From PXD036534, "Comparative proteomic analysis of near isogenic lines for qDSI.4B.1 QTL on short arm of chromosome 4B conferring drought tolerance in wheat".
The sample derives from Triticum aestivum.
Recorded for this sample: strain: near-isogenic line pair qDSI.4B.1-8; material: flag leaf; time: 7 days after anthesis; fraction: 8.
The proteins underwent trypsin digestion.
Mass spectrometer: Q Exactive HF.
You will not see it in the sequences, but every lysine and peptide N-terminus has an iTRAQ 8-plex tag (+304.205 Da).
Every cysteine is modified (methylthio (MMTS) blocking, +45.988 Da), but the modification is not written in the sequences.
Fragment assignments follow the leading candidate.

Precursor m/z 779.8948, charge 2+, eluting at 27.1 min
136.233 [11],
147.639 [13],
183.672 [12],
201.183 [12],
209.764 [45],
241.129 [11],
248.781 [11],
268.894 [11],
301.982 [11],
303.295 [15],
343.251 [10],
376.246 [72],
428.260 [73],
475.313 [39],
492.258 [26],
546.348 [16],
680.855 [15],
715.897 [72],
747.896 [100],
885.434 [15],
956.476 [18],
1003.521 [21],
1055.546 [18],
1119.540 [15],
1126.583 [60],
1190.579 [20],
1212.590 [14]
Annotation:
mz,ion
747.896,precursor-CH4SO^2
428.260,y4-CH4SO
376.246,b1
475.313,b2
492.258,y4
546.348,b3
1119.540,y11-CH4SO
Matches: {"AVAM(+15.99)SATDGLM(+15.99)R": "90%"}
PTMs: oxidation on M4 and oxidation on M11
Calculated mass: 1557.7798 Da
Precursor neutral mass: 1557.775 Da